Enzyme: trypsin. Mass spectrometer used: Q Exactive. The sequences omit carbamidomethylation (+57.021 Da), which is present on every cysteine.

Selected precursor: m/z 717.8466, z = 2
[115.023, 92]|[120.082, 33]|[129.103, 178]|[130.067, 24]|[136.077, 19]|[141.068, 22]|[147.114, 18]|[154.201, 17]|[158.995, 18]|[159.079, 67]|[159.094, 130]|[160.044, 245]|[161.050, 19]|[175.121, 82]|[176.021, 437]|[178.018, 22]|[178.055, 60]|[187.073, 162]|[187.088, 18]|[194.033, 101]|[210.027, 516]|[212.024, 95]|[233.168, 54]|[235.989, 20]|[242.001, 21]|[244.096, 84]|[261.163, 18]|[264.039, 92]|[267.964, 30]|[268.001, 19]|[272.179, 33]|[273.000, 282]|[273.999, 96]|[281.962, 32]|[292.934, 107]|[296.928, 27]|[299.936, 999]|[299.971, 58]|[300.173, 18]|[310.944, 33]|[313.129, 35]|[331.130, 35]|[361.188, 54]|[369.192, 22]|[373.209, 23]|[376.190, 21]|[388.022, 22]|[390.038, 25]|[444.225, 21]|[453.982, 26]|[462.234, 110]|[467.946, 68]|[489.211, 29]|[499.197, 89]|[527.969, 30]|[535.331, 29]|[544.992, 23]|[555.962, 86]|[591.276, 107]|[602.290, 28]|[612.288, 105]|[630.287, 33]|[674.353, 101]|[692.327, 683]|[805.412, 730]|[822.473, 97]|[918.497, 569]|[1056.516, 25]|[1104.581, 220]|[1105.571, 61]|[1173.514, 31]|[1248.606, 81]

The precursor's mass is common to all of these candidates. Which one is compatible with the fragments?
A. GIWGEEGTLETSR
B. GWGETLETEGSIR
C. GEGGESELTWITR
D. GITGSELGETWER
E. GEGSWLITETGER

E.

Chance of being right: 0.99
Marked peaks:
175.121 → y1
361.188 → y3
462.234 → y4
591.276 → y5
692.327 → y6
805.412 → y7
918.497 → y8
1104.581 → y9
187.073 → b2
244.096 → b3
331.130 → b4
630.287 → b6
444.225 → y4-H2O
499.197 → b5-H2O
612.288 → b6-H2O
1056.516 → b10-H2O
159.079 → a2
272.179 → int WL-CO
300.173 → int WL
159.094 → imm(W)